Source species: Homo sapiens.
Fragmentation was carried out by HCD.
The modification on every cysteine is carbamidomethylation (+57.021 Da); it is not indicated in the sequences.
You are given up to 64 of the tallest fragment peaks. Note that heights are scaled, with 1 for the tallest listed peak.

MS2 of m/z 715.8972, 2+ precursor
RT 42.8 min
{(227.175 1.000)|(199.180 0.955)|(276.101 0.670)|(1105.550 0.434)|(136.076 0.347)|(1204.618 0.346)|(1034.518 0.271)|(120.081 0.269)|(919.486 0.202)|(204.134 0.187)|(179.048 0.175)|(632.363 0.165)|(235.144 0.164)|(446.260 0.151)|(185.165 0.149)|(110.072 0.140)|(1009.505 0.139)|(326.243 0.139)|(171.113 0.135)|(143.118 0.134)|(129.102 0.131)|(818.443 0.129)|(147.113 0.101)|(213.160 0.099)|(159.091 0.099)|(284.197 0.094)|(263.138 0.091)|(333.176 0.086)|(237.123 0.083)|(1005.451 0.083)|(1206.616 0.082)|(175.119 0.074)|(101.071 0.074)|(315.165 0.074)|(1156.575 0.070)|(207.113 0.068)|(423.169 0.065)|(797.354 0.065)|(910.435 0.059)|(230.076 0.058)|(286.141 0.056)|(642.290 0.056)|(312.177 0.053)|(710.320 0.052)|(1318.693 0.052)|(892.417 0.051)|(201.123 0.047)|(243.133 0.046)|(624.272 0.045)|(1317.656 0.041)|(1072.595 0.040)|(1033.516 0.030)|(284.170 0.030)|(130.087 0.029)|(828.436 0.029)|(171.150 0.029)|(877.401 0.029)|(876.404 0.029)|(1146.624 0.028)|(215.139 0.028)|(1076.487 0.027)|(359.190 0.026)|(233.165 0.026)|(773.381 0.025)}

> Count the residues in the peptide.
13 residues in total.

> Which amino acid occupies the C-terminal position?
Lysine [K].

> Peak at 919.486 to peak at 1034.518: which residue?
A residue mass of 115.027, that of aspartate (D), matches the observed gap of 115.032.

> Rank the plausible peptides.
ILVADTWSVLEGK
Assignment confidence: near certain
Other possibilities: nothing close

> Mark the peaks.
| m/z | ion |
|---|---|
| 147.113 | y(1) |
| 204.134 | y(2) |
| 333.176 | y(3) |
| 446.260 | y(4) |
| 632.363 | y(6) |
| 818.443 | y(7) |
| 919.486 | y(8) |
| 1034.518 | y(9) |
| 1105.550 | y(10) |
| 1204.618 | y(11) |
| 227.175 | b(2) |
| 326.243 | b(3) |
| 129.102 | y(1)-18 |
| 130.087 | y(1)-17 |
| 315.165 | y(3)-18 |
| 199.180 | a(2) |
| 143.118 | internal VA-28 |
| 171.113 | internal VA |
| 185.165 | internal LV-28 |
| 213.160 | internal LV |
| 215.139 | internal LE-28 |
| 243.133 | internal LE |
| 284.197 | internal LVA |
| 286.141 | internal VAD |
| 159.091 | immonium W |

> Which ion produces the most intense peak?
Ion: b(2). m/z: 227.175. Corresponds to the first 2 residues (IL), charge 1+.

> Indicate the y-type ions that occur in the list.
y1, y2, y3, y4, y6, y7, y8, y9, y10 and y11.